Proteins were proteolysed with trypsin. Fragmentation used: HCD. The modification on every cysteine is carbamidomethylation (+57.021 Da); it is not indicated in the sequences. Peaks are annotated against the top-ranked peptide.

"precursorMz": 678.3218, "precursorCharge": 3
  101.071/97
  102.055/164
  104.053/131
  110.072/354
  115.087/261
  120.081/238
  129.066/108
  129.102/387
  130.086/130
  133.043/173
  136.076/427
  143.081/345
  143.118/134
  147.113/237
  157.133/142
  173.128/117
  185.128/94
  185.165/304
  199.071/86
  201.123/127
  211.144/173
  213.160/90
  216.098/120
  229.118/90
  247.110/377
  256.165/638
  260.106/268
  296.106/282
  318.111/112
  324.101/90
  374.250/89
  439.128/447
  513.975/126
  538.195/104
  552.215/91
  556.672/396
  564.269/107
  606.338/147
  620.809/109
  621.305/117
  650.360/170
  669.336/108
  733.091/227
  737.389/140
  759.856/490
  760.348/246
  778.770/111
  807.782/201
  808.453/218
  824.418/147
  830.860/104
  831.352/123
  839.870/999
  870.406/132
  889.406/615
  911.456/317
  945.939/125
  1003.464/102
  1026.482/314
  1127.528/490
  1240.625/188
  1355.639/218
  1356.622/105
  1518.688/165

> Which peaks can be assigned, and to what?
imm E at 102.055; a2 at 115.087; imm F at 120.081; y1-H2O at 129.102; y1-NH3 at 130.086; imm C(cam) at 133.043; imm Y at 136.076; b2 at 143.081; y1 at 147.113; internal-AI-CO at 157.133; internal-AI at 185.128; internal-IV-CO at 185.165; y2-NH3 at 201.123; internal-IV at 213.160; internal-DL at 229.118; b3 at 256.165; internal-VC at 260.106; internal-CY-CO at 296.106; internal-CY at 324.101; y3 at 374.250; internal-CYD at 439.128; internal-VCYD at 538.195; internal-CYDL at 552.215; y10++ at 564.269; y11++ at 620.809; y11++ isotope at 621.305; y5 at 650.360; y6 at 737.389; y13++ at 759.856; y7 at 824.418; y14-H2O++ at 830.860; y14-NH3++ at 831.352; y14++ at 839.870; y15++ at 889.406; y8 at 911.456; y16++ at 945.939; y9 at 1026.482; y10 at 1127.528; y11 at 1240.625; y12 at 1355.639

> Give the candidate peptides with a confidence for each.
- AAIVCYDLTDSSSFERAK [0.90]

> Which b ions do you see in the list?
b2 and b3.

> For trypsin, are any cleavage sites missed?
1 in total, after R16.

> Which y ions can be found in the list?
y1, y3, y5, y6, y7, y8, y9, y10, y11, y12, y13, y14, y15 and y16.

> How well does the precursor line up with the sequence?
-6.7 ppm, based on a calculated m/z of 678.3263.